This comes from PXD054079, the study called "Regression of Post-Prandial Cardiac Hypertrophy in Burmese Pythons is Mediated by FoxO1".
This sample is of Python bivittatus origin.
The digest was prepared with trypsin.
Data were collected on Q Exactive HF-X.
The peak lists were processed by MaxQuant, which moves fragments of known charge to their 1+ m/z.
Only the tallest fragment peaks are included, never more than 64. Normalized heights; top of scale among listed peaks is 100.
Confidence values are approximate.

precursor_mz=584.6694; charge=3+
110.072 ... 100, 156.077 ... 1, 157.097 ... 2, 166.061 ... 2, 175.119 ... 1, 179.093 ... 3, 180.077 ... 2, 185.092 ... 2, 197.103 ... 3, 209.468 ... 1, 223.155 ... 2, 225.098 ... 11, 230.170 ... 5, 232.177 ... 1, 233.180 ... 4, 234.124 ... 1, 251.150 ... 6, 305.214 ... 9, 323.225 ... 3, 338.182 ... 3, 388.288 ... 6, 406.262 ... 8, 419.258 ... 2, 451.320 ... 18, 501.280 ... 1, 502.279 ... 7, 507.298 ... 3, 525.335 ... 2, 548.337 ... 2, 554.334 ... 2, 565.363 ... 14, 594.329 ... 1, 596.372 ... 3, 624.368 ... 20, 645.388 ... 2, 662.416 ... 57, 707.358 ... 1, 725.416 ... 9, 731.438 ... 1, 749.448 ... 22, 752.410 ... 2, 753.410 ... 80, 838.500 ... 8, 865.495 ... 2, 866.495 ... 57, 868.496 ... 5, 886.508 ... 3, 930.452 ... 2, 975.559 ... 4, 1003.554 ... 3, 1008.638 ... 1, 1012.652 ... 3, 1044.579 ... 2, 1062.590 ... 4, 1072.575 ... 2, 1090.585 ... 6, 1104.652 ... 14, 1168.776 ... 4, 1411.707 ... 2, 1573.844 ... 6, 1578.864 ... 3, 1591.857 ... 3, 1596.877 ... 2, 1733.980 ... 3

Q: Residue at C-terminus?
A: Residue: lysine (K).

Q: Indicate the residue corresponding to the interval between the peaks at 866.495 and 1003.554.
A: Subtraction gives 137.059, which matches the residue mass of histidine (H) (137.059).

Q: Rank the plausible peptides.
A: [TMTpro]-TFAELHSPNK[TMTpro]
Estimated confidence: confident

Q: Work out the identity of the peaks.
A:
110.072 → H immonium
157.097 → internal-SP-CO
185.092 → internal-SP
197.103 → internal-HS-CO
223.155 → internal-LH-CO
225.098 → internal-HS
251.150 → internal-LH
305.214 → cleaved tag
338.182 → internal-LHS
406.262 → b1
451.320 → y1
502.279 → b6(2+)
525.335 → a2
548.337 → y2-NH3
565.363 → y2
596.372 → a3
624.368 → b3
645.388 → y3-NH3
662.416 → y3
725.416 → a4
731.438 → y4-H2O
749.448 → y4
753.410 → b4
838.500 → a5
866.495 → b5
868.496 → y5-H2O
886.508 → y5
975.559 → a6
1003.554 → b6
1062.590 → a7
1072.575 → b7-H2O
1090.585 → b7

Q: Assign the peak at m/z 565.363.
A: m/z 565.363 represents y2, namely the last 2 residues (NK), charge 1+.

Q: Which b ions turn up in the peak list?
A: b1, b3, b4, b5, b6 and b7.